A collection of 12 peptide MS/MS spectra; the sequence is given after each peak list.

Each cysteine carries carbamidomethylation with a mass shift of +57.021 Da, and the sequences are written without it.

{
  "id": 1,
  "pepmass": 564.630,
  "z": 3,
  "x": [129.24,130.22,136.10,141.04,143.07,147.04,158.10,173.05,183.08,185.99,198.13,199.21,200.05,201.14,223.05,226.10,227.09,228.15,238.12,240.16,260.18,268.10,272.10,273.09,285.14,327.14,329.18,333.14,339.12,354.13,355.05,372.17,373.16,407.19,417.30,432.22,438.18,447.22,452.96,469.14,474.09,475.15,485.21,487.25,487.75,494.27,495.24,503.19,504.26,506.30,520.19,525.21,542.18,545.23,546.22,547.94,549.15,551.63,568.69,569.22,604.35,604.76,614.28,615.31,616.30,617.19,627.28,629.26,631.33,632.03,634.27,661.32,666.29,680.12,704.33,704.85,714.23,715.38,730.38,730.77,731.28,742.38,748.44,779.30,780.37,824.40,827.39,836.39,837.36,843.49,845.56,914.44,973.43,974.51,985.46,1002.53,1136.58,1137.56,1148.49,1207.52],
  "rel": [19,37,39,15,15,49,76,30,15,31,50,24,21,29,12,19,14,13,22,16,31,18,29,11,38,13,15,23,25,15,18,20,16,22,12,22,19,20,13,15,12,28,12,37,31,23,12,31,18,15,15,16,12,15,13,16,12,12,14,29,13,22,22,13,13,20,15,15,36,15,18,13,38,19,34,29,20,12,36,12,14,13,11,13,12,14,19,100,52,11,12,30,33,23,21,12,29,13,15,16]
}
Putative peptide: NAVSIAYHGIGDSFLK (99%)
Ions assigned: y_1 147.04; y_2 260.18; y_3 407.19; y_4 494.27; y_6 666.29; y_7 779.30; y_8 836.39; y_9 973.43; y_9 2+ 487.25; y_10 1136.58; y_10 2+ 569.22; y_11 1207.52; y_11 2+ 604.76; y_12 2+ 661.32; y_13 2+ 704.33; y_14 3+ 503.19; b_2 185.99; b_3 285.14; b_4 372.17; b_5 485.21; b_11 2+ 542.18; b_3-NH3 268.10; b_4-H2O 354.13; a_2 158.10; imm. Y 136.10; y_8 13C 837.36; y_9 13C 974.51; y_10 13C 1137.56

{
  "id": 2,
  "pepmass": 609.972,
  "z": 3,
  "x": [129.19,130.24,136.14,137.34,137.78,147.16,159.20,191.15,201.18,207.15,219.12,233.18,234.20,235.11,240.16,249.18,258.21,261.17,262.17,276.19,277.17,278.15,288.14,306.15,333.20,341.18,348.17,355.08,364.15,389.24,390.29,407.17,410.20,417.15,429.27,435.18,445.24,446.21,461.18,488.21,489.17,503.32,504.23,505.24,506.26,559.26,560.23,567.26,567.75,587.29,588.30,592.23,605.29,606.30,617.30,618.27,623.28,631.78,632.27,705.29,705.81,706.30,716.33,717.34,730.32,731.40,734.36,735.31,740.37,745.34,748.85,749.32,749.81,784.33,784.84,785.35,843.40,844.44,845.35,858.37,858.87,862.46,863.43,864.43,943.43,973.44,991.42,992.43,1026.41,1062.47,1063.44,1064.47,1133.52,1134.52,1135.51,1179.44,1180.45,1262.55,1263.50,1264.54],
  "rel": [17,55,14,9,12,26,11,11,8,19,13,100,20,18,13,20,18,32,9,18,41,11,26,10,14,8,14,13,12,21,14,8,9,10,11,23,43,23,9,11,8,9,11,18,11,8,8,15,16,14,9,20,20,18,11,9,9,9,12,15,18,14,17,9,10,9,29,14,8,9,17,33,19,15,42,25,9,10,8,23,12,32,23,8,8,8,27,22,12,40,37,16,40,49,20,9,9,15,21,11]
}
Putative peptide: IFASFEAAEKETDLEK (99%)
Ions assigned: y_1 147.16; y_2 276.19; y_3 389.24; y_4 504.23; y_5 605.29; y_6 734.36; y_7 862.46; y_8 991.42; y_9 1062.47; y_10 1133.52; y_10 2+ 567.75; y_11 1262.55; y_11 2+ 632.27; y_12 2+ 705.81; y_13 2+ 749.32; y_14 2+ 784.84; y_15 2+ 858.37; b_2 261.17; y_5-H2O 587.29; y_6-H2O 716.33; y_7-H2O 844.44; y_8-H2O 973.44; a_2 233.18; y_6 13C 735.31; y_7 13C 863.43; y_8 13C 992.43

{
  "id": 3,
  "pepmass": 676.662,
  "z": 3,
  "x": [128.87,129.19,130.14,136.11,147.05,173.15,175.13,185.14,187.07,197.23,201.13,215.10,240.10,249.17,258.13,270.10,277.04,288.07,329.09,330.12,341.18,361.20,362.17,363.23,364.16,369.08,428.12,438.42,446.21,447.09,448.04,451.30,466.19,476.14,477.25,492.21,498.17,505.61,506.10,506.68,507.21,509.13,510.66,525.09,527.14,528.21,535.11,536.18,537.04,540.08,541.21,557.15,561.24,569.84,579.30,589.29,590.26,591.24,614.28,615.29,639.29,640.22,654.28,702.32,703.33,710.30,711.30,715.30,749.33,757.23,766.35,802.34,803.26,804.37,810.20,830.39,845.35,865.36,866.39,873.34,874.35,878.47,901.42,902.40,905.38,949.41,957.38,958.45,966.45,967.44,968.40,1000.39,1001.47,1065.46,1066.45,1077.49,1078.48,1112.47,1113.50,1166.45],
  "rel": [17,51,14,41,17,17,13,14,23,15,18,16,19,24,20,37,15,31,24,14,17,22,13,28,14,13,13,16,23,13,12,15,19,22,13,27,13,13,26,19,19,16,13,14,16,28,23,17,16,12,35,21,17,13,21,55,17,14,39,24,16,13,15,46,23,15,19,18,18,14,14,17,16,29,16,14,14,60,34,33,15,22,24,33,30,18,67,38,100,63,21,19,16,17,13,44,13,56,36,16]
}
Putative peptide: QQLETAGYHVVYFESEK (99%)
Ions assigned: y_1 147.05; y_3 363.23; y_4 492.21; y_5 639.29; y_6 802.34; y_7 901.42; y_8 1000.39; b_8 2+ 446.21; b_11 2+ 614.28; y_2-H2O 258.13; b_2-NH3 240.10; b_6-NH3 654.28; b_7-H2O 710.30; b_7-NH3 711.30; y_1-H2O or b_2 2+ 129.19; imm. Y 136.11

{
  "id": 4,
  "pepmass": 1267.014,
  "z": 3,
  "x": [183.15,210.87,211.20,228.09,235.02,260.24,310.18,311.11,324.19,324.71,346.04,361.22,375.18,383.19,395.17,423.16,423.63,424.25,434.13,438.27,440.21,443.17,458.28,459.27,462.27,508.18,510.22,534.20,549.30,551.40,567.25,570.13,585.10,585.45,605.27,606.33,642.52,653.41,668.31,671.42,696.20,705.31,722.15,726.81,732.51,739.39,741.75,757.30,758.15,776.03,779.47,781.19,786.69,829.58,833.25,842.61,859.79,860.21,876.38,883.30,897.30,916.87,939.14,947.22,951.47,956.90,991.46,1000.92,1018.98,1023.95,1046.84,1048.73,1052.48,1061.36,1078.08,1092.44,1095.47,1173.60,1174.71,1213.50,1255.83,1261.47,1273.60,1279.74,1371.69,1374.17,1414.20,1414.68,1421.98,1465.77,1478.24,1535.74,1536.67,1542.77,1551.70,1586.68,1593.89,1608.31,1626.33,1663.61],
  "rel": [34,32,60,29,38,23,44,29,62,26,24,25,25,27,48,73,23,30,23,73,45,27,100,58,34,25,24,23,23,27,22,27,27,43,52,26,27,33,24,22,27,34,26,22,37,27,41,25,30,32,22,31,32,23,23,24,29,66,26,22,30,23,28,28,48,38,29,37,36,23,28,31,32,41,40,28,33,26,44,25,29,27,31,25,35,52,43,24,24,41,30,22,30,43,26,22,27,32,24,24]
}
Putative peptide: IPIVQFFQAQANESLLHAQQAGEILTGLEGHPTLK (99%)
Ions assigned: y_2 260.24; y_3 361.22; y_4 458.28; y_9 951.47; y_10 1052.48; y_15 1535.74; y_19 2+ 1000.92; y_20 3+ 705.31; y_27 2+ 1414.20; y_28 2+ 1478.24; y_29 2+ 1551.70; b_2 211.20; b_3 324.19; b_5 551.40; b_25 2+ 1374.17; y_19-H2O 2+ 991.46; b_5-NH3 534.20; b_30-H2O 2+ 1593.89; a_2 183.15; b_4 or b_7 2+ 423.16

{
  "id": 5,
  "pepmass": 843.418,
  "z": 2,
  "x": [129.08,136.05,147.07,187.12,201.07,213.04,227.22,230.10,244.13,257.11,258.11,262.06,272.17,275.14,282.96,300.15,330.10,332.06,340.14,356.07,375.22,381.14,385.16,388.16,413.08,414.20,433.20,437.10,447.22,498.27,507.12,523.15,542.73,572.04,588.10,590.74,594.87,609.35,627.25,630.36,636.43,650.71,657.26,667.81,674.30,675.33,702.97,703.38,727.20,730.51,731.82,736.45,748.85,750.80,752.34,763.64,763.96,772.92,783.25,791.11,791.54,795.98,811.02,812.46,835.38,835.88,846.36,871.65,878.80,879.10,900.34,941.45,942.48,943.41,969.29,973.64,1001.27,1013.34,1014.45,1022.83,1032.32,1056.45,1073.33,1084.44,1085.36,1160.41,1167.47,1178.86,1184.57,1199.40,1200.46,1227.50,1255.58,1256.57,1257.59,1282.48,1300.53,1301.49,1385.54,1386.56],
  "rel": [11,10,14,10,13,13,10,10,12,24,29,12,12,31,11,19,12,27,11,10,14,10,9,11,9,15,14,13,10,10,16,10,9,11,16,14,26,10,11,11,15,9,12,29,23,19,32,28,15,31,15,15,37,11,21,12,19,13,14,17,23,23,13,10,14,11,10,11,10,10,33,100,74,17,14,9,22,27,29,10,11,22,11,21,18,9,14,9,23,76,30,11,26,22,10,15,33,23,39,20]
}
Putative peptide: EAMVAQDPGNNIASLR (90%)
Ions assigned: y_3 375.22; y_9 941.45; y_10 1056.45; y_11 1184.57; y_12 1255.58; b_2 201.07; b_3 332.06; b_6 630.36; b_10 1013.34; b_4-H2O 413.08; b_7-H2O 727.20; y_9 13C 942.48; y_12 13C 1256.57

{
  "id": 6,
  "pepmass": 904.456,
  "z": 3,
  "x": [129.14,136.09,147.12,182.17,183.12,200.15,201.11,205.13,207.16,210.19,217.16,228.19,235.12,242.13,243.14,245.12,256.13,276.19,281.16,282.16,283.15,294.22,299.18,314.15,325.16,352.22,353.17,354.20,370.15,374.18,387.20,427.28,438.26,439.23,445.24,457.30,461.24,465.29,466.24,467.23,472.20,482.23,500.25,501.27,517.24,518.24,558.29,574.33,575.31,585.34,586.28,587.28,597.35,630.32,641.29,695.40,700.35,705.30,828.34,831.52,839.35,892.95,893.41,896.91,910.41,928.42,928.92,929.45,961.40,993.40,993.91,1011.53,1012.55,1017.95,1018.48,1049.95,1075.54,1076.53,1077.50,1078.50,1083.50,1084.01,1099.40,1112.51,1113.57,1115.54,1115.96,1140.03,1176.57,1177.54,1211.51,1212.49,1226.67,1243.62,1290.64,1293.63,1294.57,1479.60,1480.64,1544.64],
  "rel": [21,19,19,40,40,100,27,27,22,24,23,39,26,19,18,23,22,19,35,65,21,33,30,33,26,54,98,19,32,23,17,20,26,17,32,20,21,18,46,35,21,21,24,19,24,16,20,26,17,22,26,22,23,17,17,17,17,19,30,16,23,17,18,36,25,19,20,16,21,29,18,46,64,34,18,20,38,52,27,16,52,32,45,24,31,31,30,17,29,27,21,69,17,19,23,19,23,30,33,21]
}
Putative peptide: QVAAIMLEALQGEGGIRPGDM(+15.99)TYFK (98%)
Ions assigned: y_1 147.12; y_2 294.22; y_3 457.30; y_4 558.29; y_5 705.30; y_10 1243.62; y_16 2+ 893.41; y_17 2+ 928.92; y_18 2+ 993.40; y_19 2+ 1049.95; y_19 3+ 700.35; b_2 228.19; b_3 299.18; b_4 370.15; y_1-H2O 129.14; y_2-H2O 276.19; y_9-H2O 1112.51; y_10-NH3 1226.67; b_2-H2O 210.19; b_3-H2O 281.16; b_4-H2O 352.22; b_5-H2O 465.29; b_6-NH3 597.35; b_9-NH3 910.41; a_2 200.15; y_5 2+ or b_4-NH3 353.17; imm. Y 136.09

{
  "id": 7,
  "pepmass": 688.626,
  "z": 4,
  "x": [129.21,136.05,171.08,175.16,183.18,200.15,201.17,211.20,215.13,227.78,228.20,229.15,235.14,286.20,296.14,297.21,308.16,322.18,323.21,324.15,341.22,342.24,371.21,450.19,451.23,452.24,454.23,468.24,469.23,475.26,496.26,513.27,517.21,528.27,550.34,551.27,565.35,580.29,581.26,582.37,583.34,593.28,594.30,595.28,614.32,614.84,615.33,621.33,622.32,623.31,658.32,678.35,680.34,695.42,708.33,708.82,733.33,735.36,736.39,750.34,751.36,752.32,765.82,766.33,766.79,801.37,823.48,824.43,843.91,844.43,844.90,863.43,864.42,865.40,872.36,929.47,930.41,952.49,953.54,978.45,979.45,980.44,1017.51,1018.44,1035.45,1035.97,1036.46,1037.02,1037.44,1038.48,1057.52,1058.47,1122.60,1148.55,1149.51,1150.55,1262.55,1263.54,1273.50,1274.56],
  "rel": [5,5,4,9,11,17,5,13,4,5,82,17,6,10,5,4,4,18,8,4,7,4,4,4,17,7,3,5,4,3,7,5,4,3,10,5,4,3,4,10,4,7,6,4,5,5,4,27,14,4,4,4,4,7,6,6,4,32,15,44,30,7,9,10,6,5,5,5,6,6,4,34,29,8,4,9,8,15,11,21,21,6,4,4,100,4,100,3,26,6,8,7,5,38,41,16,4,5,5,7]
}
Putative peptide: KLVQILQEIGVDTSGIQGHPYAQTR (98%)
Ions assigned: y_1 175.16; y_4 475.26; y_6 735.36; y_7 872.36; y_8 929.47; y_9 1057.52; y_13 2+ 708.33; y_14 2+ 766.33; y_16 2+ 843.91; b_3 341.22; b_5 582.37; b_6 695.42; b_7 823.48; b_8 952.49; b_10 1122.60; y_5-NH3 621.33; b_4-H2O 451.23; b_5-NH3 565.35; imm. Y 136.05; b_5 13C 583.34; y_5-NH3 13C 622.32; y_6 13C 736.39; b_8 13C 953.54; y_9 13C 1058.47

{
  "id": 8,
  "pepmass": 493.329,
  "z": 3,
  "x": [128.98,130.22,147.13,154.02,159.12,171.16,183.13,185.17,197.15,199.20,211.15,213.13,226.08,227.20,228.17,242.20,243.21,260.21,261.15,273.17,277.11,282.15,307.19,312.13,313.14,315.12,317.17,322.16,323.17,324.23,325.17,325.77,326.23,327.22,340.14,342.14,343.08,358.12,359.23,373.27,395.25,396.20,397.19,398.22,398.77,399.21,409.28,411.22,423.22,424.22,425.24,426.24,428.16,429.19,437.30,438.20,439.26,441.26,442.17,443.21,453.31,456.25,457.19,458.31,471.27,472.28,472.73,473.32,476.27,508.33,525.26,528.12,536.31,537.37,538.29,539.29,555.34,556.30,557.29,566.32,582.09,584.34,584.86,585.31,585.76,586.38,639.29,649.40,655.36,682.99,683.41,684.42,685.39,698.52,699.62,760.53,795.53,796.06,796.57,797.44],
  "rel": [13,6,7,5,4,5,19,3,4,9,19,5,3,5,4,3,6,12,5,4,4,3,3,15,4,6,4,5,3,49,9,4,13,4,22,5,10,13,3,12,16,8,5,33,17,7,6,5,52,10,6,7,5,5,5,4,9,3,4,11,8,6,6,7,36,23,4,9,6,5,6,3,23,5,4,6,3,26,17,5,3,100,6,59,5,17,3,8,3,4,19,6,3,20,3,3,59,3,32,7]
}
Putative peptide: KGGDLIVPLLVILK (99%)
Ions assigned: y_1 147.13; y_2 260.21; y_3 373.27; y_6 698.52; y_7 795.53; y_7 2+ 398.22; b_4 358.12; b_5 471.27; b_6 584.34; b_7 683.41; b_4-H2O 340.14; b_5-H2O 453.31; b_6-H2O 566.32; a_5 443.21; a_6 556.30; b_4 13C 359.23; b_7 13C 684.42; y_6 13C 699.62

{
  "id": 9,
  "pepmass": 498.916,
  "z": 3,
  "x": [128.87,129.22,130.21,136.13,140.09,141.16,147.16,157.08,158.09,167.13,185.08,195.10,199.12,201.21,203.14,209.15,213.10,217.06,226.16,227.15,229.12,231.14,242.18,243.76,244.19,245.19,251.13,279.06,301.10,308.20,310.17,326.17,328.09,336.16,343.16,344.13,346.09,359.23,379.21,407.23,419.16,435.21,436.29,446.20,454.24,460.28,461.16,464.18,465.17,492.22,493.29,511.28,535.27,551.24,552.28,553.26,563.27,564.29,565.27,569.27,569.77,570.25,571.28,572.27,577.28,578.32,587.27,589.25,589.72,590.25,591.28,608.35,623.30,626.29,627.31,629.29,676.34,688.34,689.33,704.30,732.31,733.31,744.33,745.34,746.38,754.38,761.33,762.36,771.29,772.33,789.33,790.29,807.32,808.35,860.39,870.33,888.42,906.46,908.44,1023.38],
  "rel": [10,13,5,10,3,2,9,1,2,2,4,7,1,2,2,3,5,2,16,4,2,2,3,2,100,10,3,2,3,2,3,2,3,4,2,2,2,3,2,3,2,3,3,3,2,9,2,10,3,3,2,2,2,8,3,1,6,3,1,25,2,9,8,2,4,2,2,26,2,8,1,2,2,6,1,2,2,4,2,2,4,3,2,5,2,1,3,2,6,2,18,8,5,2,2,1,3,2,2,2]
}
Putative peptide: ETLKDYGVETDPK (99%)
Ions assigned: y_1 147.16; y_2 244.19; y_3 359.23; y_4 460.28; y_5 589.25; y_6 688.34; y_7 745.34; y_8 908.44; y_9 1023.38; b_7 807.32; b_8 906.46; b_11 2+ 626.29; y_2-H2O 226.16; b_2-H2O 213.10; b_6-H2O 732.31; b_7-H2O 789.33; b_8-H2O 888.42; a_2 203.14; b_5-H2O or b_10 2+ 569.27; imm. Y 136.13; y_4 13C 461.16; y_6 13C 689.33; y_7 13C 746.38; b_7-H2O 13C 790.29; b_7 13C 808.35

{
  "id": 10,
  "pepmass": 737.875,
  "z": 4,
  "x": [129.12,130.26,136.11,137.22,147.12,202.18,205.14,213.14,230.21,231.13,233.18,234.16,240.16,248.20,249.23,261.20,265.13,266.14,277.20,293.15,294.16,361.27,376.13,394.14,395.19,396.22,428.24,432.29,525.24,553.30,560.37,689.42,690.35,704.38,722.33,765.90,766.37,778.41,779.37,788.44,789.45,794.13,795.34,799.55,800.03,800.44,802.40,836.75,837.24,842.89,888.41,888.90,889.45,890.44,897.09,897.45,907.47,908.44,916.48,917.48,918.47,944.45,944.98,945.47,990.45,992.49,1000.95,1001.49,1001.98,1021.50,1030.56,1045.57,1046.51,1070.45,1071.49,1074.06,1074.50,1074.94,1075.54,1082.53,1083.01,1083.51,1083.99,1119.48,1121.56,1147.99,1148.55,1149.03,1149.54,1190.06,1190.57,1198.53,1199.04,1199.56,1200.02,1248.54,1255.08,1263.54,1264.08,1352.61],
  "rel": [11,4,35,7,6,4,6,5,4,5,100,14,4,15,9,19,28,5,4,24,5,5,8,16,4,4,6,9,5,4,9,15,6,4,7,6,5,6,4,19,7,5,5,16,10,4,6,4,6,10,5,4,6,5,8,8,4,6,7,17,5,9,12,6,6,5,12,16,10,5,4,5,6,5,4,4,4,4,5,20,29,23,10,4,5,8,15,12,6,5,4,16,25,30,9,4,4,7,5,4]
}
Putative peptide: FIYETMYILRPDMTEEKVEQAITK (99%)
Ions assigned: y_1 147.12; y_2 248.20; y_3 361.27; y_4 432.29; y_5 560.37; y_6 689.42; y_7 788.44; y_8 916.48; y_9 1045.57; y_16 2+ 944.98; y_17 2+ 1001.49; y_18 2+ 1083.01; y_19 2+ 1148.55; y_20 2+ 1199.04; y_20 3+ 799.55; y_21 3+ 842.89; b_2 261.20; b_4 553.30; y_1-H2O 129.12; y_2-H2O 230.21; y_2-NH3 231.13; a_2 233.18; a_3 396.22; imm. Y 136.11; y_6 13C 690.35; y_7 13C 789.45

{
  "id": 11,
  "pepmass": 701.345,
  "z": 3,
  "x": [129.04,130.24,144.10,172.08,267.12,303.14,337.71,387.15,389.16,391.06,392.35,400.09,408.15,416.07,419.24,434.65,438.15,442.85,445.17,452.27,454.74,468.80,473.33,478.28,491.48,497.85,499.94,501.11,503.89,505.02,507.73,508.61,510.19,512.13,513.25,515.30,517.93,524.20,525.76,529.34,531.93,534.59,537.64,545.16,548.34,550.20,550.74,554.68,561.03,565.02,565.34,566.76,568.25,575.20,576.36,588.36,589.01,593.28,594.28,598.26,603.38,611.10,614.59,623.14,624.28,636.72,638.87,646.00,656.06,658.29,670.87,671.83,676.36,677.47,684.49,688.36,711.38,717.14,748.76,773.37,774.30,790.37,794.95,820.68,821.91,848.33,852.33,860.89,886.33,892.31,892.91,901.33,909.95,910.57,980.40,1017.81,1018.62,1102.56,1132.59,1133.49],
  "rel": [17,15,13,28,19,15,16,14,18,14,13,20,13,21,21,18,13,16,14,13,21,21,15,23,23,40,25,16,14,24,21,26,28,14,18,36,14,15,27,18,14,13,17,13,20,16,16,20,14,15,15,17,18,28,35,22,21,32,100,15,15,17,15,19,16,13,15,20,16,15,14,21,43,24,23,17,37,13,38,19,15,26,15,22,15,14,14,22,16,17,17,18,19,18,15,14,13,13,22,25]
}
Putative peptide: GNINGTGNELDNNITGNTKR (99%)
Ions assigned: y_2 303.14; y_5 575.20; y_6 676.36; y_10 1132.59; y_10 2+ 566.76; y_14 2+ 773.37; y_16 2+ 852.33; b_2 172.08; b_3-H2O 267.12; b_8-NH3 711.38; a_2 144.10; y_6 13C 677.47

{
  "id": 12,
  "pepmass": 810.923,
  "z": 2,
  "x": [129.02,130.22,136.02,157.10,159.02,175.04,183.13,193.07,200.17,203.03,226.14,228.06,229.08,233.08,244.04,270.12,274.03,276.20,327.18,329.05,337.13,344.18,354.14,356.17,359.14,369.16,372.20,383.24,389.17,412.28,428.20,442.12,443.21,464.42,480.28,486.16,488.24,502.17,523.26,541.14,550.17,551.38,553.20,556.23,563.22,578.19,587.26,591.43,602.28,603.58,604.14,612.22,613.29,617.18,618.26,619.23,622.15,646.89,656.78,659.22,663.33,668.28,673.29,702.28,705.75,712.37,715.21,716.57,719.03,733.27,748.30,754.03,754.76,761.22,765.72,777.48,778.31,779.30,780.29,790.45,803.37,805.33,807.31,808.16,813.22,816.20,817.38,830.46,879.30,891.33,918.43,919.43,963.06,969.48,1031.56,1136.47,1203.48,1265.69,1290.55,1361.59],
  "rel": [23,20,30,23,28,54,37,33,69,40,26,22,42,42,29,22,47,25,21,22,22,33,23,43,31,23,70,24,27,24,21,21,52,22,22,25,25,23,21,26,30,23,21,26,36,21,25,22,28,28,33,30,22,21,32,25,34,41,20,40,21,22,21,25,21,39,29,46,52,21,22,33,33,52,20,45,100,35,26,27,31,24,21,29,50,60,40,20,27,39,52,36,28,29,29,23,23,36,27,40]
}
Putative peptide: NLQAEFTGGIFAPQK (90%)
Ions assigned: y_3 372.20; y_4 443.21; y_8 817.38; y_9 918.43; y_12 1265.69; y_14 2+ 754.03; b_2 228.06; b_3 356.17; b_5 556.23; b_10 1031.56; y_1-H2O 129.02; y_3-H2O 354.14; a_2 200.17; y_9 13C 919.43

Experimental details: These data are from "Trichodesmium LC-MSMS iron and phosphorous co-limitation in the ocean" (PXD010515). Organism of origin: Trichodesmium erythraeum IMS101. Trichodesmium erythraeum IMS101 was grown under replete, iron-limited, phosphorus-limited and Fe/P co-limited conditions. Cell lines had been selected under 380 or 750 ppm CO2 for about 7 years. The study compares label-free proteomes across nutrient and CO2 treatments with three biological replicates each. Sample conditions: strain: IMS101. Digestion protease: trypsin. Recorded on Orbitrap Fusion. Fragment masses are of low resolution, good to about 0.5 m/z.